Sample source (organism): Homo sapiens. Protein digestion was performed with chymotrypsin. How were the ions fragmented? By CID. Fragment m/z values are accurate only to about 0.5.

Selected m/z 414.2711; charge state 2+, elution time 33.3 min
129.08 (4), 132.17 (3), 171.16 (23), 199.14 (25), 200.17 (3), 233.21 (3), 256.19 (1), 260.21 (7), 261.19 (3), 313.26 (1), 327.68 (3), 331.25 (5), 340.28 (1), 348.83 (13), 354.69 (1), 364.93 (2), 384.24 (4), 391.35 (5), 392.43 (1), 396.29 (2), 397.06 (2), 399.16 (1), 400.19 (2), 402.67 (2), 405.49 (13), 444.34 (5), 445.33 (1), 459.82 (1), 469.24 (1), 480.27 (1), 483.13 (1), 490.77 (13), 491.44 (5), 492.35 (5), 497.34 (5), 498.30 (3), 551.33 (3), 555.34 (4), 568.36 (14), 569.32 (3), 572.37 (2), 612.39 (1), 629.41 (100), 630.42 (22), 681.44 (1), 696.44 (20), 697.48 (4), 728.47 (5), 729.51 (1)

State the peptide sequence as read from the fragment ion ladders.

Since the precursor at m/z 414.2711 has charge 2+, its neutral mass is 826.528 Da.

From a start of water plus a proton (19.018), the y ions read from the C-terminal end:
y1 132.17: +113.15 = L/I
y2 260.21: +128.04 = K/Q
y3 331.25: +71.04 = A
y4 444.34: +113.09 = L/I
y6 629.41: +185.07 = a mass that would fit A + N, or G + K/Q
y7 728.47: +99.06 = V
Last y ion to MH+: 99.06 = V

b series, reading in from the N-terminus, initial value a proton (1.007):
b2 199.14: +198.13 = a mass that would fit P + T, or V + V
b4 384.24: +185.10 = a mass that would fit A + N, or G + K/Q
b5 497.34: +113.10 = L/I
b6 568.36: +71.02 = A
b7 696.44: +128.08 = K/Q
What remains between the final b ion and the whole peptide (MH+, less water)? 113.08 = L/I

Together the steps give VV[185.10]LA(K/Q)L, with each open stretch written as its mass. L = Leu or Ile.

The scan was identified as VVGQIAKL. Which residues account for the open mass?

185.10 = GQ (calculated 185.080)
Peptide mass: 826.528 Da (calculated).

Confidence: firm, 99%
Ions assigned: 629.41 (y6); 199.14 (b2); 171.16 (a2); 630.42 (y6 13C); 696.44 (b7); 568.36 (b6); 348.83 (b7^2); 405.49 (precursor-H2O^2); 260.21 (y2); 331.25 (y3); 444.34 (y4); 728.47 (y7); 497.34 (b5); 555.34 (y5-NH3); 384.24 (b4); 697.48 (b7 13C); 551.33 (b6-NH3); 132.17 (y1); 569.32 (b6 13C); 729.51 (y7 13C); 445.33 (y4 13C)